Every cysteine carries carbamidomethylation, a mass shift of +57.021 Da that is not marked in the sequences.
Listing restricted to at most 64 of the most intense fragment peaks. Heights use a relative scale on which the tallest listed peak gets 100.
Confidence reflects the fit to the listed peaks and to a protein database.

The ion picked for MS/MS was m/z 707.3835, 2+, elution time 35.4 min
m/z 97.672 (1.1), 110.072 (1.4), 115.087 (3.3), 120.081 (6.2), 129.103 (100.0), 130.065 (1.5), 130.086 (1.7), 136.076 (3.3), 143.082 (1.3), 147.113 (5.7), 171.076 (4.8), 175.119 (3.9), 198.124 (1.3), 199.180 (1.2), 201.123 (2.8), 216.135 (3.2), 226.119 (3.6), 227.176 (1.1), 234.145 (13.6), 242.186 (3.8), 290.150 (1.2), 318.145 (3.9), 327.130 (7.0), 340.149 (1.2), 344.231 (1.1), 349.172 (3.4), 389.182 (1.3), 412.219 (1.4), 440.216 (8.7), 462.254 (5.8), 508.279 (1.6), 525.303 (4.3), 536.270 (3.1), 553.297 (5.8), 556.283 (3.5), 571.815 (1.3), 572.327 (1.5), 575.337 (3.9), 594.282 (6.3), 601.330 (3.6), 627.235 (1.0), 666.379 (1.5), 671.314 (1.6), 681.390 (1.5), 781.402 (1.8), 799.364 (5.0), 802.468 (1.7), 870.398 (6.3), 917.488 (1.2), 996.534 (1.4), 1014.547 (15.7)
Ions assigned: y1 147.113 | y2 234.145 | y3 349.172 | y4 462.254 | y5 575.337 | y7 802.468 | y8 917.488 | y9 1014.547 | y10++ 571.815 | y1-H2O 129.103 | y1-NH3 130.086 | y2-H2O 216.135 | y9-H2O 996.534 | b5-H2O 594.282 | internal PDN 327.130 | internal PDNL 440.216 | internal PDNLL 553.297 | internal PDNLLL 666.379
Suggested sequence: [Carbamyl]-DIKPDNLLLDSK, probability 99%
Precursor error: +0.9 ppm; Bond coverage: 9 of 11; Organism: Homo sapiens; Residues whose order the peaks leave open: D1-I2, N6-L7

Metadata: Sample: Homo sapiens. Cleaved with trypsin. Fragmentation by HCD.